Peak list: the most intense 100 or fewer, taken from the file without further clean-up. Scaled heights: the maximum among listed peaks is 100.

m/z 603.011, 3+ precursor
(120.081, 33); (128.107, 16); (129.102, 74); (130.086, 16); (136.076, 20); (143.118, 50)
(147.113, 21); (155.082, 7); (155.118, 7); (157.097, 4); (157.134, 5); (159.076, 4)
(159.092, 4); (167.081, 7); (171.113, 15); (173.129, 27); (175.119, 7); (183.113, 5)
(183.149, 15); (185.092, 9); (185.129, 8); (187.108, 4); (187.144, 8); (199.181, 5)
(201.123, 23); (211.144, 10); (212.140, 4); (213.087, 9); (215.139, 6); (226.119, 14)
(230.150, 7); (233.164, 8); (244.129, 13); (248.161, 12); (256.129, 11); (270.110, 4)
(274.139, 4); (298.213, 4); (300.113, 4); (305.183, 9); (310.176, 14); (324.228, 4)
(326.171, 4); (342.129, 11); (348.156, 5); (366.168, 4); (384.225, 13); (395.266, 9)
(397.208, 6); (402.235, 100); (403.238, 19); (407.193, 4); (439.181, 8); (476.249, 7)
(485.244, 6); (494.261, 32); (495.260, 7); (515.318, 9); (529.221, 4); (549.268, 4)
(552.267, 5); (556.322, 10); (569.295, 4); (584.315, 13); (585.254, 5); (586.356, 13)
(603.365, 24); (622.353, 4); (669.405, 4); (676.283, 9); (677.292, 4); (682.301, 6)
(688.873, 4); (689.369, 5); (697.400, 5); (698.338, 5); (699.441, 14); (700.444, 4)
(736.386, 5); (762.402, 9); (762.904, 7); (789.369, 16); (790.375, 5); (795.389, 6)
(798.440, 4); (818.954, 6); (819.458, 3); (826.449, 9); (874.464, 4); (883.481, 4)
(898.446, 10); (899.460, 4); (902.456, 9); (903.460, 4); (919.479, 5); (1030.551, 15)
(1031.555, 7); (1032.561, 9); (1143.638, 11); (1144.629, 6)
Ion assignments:
y(1)+ +K	147.113
y(2)+ +T	248.161
y(3)+ +G	305.183
y(4)+ +P	402.235
y(5)+ +I	515.318
y(6)+ +A	586.356
y(7)+ +I	699.441
b(2)+ +VT	201.123
b(8)+	898.446
y(1)-H2O+	129.102
y(1)-NH3+	130.086
y(2)-H2O+	230.150
y(4)-H2O+	384.225
b(2)-H2O+	183.113
a(2)+	173.129
int. PGT	256.129
int. IIA	298.213
int. PII	324.228
int. PDE	342.129
int. PIIA	395.266
int. PDEP	439.181
int. PDEPI	552.267
y(4)+ iso1	403.238
y(7)+ iso1	700.444
Matches: {"VTIDKPDEPIIAIPGTK": "almost certain"}
PTMs: none | Molecular formula: C82H139N19O26 | Bond coverage: 9 of 16 | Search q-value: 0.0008 | Neutral mass: 1806.011 Da

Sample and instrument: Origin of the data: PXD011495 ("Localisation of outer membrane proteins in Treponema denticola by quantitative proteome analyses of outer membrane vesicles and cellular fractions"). Species sampled: Treponema denticola ATCC 35405. Sample details: strain: ATCC 35405. The proteins had been digested by trypsin. Tandem mass spectra were obtained on Q Exactive.